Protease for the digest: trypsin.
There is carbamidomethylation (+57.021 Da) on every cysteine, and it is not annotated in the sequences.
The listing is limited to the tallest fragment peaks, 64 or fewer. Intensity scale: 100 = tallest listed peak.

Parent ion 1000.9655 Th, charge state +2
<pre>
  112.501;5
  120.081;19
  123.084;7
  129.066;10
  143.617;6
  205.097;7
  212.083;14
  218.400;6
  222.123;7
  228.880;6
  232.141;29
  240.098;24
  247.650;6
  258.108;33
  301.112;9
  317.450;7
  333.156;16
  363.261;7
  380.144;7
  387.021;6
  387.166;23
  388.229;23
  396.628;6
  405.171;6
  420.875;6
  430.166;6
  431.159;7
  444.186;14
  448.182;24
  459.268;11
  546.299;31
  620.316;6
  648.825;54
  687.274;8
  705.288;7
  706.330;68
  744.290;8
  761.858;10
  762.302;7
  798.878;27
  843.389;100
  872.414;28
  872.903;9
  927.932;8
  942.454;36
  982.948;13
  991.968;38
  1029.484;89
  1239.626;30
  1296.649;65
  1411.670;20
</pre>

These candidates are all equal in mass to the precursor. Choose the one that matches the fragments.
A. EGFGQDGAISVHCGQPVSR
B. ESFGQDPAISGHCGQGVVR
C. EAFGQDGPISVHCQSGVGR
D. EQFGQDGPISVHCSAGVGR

The peptide is EQFGQDGPISVHCSAGVGR (D). Matched b and y fragment ions: 3 for A, 0 for B, 7 for C and 19 for D.

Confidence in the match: high, 99%
Fragment assignments: y8 at 843.39, y10 at 1029.48, y7 at 706.33, y13 at 1296.65, y13^2+ at 648.83, p-H2O^2+ at 991.97, y9 at 942.45, b2 at 258.11, y6 at 546.30, y12 at 1239.63, y2 at 232.14, y17^2+ at 872.41, y16^2+ at 798.88, b2-H2O at 240.10, internal FGQD at 448.18, y4 at 388.23, b3-H2O at 387.17, y14 at 1411.67, Imm-F at 120.08, internal QFG at 333.16, b4-H2O at 444.19, y5 at 459.27, y15-NH3^2+ at 761.86, internal AG at 129.07, internal GQD at 301.11, b7-H2O at 744.29, b6-H2O at 687.27, y18-NH3^2+ at 927.93, b7 at 762.30, b6 at 705.29, internal FG at 205.10, b3 at 405.17, y12^2+ at 620.32